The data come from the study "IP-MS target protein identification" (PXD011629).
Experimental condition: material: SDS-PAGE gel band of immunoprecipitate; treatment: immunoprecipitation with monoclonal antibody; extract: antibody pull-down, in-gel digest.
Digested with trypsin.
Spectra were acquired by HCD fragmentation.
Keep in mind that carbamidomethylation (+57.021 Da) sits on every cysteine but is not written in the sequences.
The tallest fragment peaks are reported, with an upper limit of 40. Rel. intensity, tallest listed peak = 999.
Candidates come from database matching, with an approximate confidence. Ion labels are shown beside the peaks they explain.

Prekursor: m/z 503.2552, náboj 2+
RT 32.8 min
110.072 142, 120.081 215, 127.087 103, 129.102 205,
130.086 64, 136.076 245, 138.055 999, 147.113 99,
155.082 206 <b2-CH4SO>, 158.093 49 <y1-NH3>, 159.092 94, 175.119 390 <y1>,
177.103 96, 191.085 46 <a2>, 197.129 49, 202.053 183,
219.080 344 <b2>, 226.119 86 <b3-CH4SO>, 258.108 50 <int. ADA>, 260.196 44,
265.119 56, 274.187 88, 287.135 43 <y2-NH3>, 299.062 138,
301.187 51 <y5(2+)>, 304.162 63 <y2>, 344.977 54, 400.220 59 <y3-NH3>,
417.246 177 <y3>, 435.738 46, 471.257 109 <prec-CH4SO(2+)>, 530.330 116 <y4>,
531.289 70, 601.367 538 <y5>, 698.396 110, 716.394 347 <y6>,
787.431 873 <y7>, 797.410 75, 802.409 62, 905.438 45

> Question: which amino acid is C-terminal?
Arginine, symbol R.

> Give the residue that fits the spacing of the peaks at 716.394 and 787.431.
That is a gap of 71.037, so it matches alanine (A) (residue mass 71.037).

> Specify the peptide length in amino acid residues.
A total of 9 residues.

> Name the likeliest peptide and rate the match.
AM[+15.9949]ADALLER, probability 0.99

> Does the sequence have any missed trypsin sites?
None present.